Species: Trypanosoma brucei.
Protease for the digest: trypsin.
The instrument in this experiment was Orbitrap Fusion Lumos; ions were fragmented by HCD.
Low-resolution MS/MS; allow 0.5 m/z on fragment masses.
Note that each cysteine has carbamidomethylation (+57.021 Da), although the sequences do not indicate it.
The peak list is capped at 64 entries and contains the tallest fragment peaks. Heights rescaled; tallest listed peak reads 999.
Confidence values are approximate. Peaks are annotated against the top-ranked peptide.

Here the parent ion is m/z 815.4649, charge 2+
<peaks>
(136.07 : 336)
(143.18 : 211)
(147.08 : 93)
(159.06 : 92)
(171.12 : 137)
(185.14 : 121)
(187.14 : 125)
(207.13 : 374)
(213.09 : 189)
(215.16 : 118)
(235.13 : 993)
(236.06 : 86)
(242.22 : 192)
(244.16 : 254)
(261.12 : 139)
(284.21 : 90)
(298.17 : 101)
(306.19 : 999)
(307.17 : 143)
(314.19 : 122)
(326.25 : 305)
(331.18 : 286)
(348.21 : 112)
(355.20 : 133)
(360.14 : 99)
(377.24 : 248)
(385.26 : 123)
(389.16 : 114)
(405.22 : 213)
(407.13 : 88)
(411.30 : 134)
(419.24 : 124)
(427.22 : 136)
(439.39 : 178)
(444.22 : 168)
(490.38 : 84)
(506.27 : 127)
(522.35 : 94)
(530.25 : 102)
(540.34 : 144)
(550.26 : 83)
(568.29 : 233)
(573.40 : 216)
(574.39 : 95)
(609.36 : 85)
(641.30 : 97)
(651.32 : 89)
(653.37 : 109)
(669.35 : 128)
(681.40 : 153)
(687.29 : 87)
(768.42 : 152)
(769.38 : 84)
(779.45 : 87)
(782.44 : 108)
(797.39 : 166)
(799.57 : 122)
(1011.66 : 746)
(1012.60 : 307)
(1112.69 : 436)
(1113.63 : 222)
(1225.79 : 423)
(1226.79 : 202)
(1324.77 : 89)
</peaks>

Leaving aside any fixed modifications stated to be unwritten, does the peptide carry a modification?
Nope.

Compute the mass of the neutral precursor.
1628.915 Da [(m/z − 1.00728) × 2].

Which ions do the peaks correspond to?
147.08  y1 +K
244.16  y2 +P
331.18  y3 +S
444.22  y4 +L
573.40  y5 +E
799.57  y7 +LI
1011.66  y9 +PD
1112.69  y10 +T
1225.79  y11 +L
1324.77  y12 +V
235.13  b2 +YA
306.19  b3 +A
405.22  b4 +V
314.19  y3-NH3
207.13  a2
377.24  a4
490.38  a5
574.39  y5 13C
1012.60  y9 13C
1113.63  y10 13C
1226.79  y11 13C

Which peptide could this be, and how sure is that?
YAAVLTPDLIELSPK
Confidence in the match: 0.99
Also possible: none in contention

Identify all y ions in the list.
y1, y2, y3, y4, y5, y7, y9, y10, y11 and y12.

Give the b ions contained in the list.
b2, b3 and b4.

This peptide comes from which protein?
Nucleoside-diphosphate kinase (Tb10.6k15.3460, Q38AP0), residues 397 to 411.